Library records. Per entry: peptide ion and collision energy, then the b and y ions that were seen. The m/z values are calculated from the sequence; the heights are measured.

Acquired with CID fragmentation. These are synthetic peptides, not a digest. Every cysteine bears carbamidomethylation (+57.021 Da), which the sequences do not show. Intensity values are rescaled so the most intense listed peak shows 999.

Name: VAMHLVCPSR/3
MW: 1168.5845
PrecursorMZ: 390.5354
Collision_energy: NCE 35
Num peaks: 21
171.113 100 b2
175.119 10 y1
180.106 30 y3^2
260.121 100 y4^2
262.151 30 y2
276.652 10 b5^2
309.655 20 y5^2
326.186 90 b6^2
359.204 460 y3
366.197 20 y6^2
406.201 160 b7^2
434.727 40 y7^2
439.212 30 b4
500.247 999 y8^2
519.234 220 y4
535.765 819 y9^2
552.296 60 b5
618.303 20 y5
651.365 80 b6
731.387 30 y6
811.395 10 b7

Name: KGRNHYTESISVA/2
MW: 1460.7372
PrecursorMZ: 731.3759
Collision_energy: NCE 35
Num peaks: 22
276.155 20 y3
342.225 20 b3
456.268 40 b4
476.271 20 y5
493.744 50 b8^2
537.260 90 b9^2
593.802 569 b10^2
605.314 30 y6
637.318 500 b11^2
638.818 40 y11^2
667.328 140 y12^2
686.852 999 b12^2
706.362 20 y7
756.390 100 b6
857.438 20 b7
869.425 20 y8
986.480 140 b8
1006.484 20 y9
1073.512 20 b9
1186.596 50 b10
1276.628 10 y11
1333.650 50 y12

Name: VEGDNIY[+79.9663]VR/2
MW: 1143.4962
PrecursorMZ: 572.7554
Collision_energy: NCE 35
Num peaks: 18
175.119 20 y1
229.118 220 b2
274.187 50 y2
286.140 30 b3
372.676 30 y5^2
401.167 100 b4
458.700 60 y7^2
515.210 50 b5
517.217 559 y3
523.221 150 y8^2
628.294 120 b6
630.301 160 y4
744.344 200 y5
859.371 70 y6
871.323 30 b7
916.392 999 y7
970.392 30 b8
1045.435 20 y8

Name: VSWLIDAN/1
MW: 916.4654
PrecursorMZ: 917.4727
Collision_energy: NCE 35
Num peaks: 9
373.187 30 b3
432.209 50 y4
486.271 170 b4
545.293 80 y5
599.355 280 b5
714.382 280 b6
731.372 130 y6
785.419 999 b7
818.404 20 y7

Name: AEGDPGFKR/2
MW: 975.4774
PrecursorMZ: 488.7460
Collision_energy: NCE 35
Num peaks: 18
175.119 80 y1
201.087 220 b2
258.108 40 b3
303.214 350 y2
360.195 40 y6^2
373.135 430 b4
388.706 240 y7^2
401.690 20 b8^2
450.282 30 y3
453.227 90 y8^2
470.188 300 b5
507.304 40 y4
527.210 10 b6
604.357 999 y5
674.278 10 b7
719.383 20 y6
776.405 90 y7
802.373 20 b8

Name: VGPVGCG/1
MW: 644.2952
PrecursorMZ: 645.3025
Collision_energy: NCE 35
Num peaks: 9
236.070 20 y2
254.150 70 b3
293.091 50 y3
353.218 190 b4
392.160 60 y4
410.240 230 b5
489.213 999 y5
546.234 150 y6
570.270 589 b6